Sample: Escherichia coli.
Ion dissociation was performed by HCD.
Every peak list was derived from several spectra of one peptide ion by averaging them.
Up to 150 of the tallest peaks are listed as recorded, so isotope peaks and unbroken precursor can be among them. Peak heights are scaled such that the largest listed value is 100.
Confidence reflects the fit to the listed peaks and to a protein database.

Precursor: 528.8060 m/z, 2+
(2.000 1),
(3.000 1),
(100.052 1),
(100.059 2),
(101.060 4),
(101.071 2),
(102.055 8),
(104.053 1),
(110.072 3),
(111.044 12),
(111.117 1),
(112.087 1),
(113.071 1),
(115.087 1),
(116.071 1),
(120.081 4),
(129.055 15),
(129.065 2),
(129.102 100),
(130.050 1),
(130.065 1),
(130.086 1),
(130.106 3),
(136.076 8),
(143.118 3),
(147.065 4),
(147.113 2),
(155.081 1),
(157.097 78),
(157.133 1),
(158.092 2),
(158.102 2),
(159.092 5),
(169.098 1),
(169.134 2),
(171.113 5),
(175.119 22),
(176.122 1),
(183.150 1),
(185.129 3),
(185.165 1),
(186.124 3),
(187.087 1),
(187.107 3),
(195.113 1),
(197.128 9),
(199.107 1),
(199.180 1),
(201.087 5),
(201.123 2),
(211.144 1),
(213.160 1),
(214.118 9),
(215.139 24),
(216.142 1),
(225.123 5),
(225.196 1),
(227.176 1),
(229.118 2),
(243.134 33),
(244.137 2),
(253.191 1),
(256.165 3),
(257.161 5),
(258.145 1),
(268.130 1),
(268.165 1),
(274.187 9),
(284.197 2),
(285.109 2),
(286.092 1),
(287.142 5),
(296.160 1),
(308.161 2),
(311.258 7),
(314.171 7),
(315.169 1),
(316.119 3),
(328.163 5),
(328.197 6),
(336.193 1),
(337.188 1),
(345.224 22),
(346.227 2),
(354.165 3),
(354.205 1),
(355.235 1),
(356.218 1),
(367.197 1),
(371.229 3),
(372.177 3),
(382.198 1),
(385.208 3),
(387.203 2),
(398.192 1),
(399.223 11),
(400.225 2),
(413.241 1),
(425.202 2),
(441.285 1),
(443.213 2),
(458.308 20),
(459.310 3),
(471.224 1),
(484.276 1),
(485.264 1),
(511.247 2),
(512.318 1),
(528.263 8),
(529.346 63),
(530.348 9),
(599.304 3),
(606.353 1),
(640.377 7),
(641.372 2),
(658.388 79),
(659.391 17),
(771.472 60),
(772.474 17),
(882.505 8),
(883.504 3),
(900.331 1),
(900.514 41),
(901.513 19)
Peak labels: 175.119 y1+ +R, 274.187 y2+ +V, 345.224 y3+ +A, 458.308 y4+ +I, 658.388 y6+ +EA, 771.472 y7+ +I, 900.514 y8+ +E, 157.097 b1+ +[+43.0058]-L, 399.223 b3+ +EI, 599.304 b5+ +EA, 158.092 y1-NH3+, 257.161 y2-NH3+, 328.197 y3-NH3+, 441.285 y4-NH3+, 512.318 y5-NH3+, 640.377 y6-H2O+, 268.130 b2-H2O+, 129.102 a1+, 258.145 a2+, 371.229 a3+, 143.118 internal AV-CO, 157.133 internal AI-CO, 171.113 internal AV, 185.129 internal AI, 201.087 internal EA, 215.139 internal EI-CO, 225.123 internal EI-H2O, 243.134 internal EI, 256.165 internal AIA, 284.197 internal IAV, 296.160 internal IEA-H2O, 314.171 internal IEA, 354.165 internal EIE-H2O, 355.235 internal AIAV, 372.177 internal EIE, 385.208 internal EAIA, 443.213 internal EIEA, 102.055 imm(E), 112.087 imm(R-NH3), 158.102 b1+ M+1, 176.122 y1+ M+1, 216.142 internal EI-CO M+1, 244.137 internal EI M+1, 315.169 internal IEA M+1, 346.227 y3+ M+1, 400.225 b3+ M+1, 459.310 y4+ M+1, 641.372 y6-H2O+ M+1, 659.391 y6+ M+1, 772.474 y7+ M+1, 901.513 y8+ M+1
Ranking:
- [+43.0058]-LEIEAIAVR | 50%
- [+43.0058]-IEIEAIAVR | 50%